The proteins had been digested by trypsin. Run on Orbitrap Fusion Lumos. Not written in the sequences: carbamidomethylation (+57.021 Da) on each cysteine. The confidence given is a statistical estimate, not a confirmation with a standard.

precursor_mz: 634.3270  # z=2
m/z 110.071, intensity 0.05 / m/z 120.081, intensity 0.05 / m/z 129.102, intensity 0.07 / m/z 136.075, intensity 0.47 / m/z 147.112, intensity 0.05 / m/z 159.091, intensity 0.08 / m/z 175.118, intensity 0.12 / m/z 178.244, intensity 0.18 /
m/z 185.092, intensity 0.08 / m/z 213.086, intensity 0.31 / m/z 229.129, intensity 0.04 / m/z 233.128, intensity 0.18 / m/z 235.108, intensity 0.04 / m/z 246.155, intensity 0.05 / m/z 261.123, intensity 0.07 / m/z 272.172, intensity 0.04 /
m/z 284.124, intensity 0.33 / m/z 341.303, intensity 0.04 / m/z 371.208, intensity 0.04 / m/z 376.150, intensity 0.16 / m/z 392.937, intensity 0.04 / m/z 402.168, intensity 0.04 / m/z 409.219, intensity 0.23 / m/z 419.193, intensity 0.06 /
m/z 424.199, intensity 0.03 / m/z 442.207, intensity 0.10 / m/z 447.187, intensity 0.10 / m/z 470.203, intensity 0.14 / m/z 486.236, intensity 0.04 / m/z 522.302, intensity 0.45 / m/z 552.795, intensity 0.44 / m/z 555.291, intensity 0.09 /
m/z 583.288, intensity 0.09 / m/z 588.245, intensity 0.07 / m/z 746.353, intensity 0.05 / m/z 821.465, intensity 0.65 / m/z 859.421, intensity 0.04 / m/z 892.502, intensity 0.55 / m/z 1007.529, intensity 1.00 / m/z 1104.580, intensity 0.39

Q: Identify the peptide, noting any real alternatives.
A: YPDAWLLYAR (99%)

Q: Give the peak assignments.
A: 175.118: y1, 246.155: y2, 409.219: y3, 522.302: y4, 821.465: y6, 892.502: y7, 1007.529: y8, 1104.580: y9, 552.795: y9++, 261.123: b2, 376.150: b3, 447.187: b4, 746.353: b6, 229.129: y2-NH3, 233.128: a2, 419.193: a4, 185.092: internal PD-CO, 213.086: internal PD, 235.108: internal YA, 284.124: internal PDA, 371.208: internal AWL, 470.203: internal PDAW, 486.236: internal DAWL, 583.288: internal PDAWL, 136.075: Imm-Y, 159.091: Imm-W

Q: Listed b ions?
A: b2, b3, b4 and b6.

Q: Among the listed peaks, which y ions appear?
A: y1, y2, y3, y4, y6, y7, y8 and y9.

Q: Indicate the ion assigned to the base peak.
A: The ion y8 accounts for m/z 1007.529: the last 8 residues (DAWLLYAR), charge 1+.

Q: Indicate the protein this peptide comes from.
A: SPOR domain-containing protein (PIOMA14_I_0526, A0A0S3UHU6), residues 171 to 180; it is shared, with other genes numbering 6.